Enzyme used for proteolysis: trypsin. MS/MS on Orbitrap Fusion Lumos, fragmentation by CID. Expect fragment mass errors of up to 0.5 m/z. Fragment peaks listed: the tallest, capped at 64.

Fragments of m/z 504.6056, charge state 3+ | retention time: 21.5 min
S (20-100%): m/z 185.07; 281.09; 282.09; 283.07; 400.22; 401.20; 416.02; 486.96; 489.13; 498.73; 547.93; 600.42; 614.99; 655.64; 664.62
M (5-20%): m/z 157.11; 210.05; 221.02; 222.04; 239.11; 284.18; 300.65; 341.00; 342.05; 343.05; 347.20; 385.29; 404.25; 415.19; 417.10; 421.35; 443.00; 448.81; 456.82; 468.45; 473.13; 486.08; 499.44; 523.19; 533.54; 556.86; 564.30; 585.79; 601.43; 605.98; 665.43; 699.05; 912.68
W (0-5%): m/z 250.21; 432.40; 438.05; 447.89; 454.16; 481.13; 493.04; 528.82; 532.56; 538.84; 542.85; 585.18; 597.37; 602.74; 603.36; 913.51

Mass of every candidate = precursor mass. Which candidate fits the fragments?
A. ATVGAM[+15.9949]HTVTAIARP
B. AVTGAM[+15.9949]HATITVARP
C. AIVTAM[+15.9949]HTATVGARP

AIVTAM[+15.9949]HTATVGARP, option C. Matched b and y ions: 9 for A, 8 for B and 20 for C.

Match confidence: 0.99
Explained peaks:
ion	m/z
a2	157.11
b2	185.07
y5(2+)	250.21
y6(2+)	300.65
y3	343.05
b4	385.29
y4	400.22
y4 M+1	401.20
b8(2+)	421.35
b9(2+)	456.82
prec-18(3+)	498.73
y10(2+)	528.82
b11-18(2+)	547.93
b11(2+)	556.86
y11(2+)	564.30
y6	600.42
y6 M+1	601.43
b6	603.36
y12(2+)	614.99
y13(2+)	664.62
b14(2+)	699.05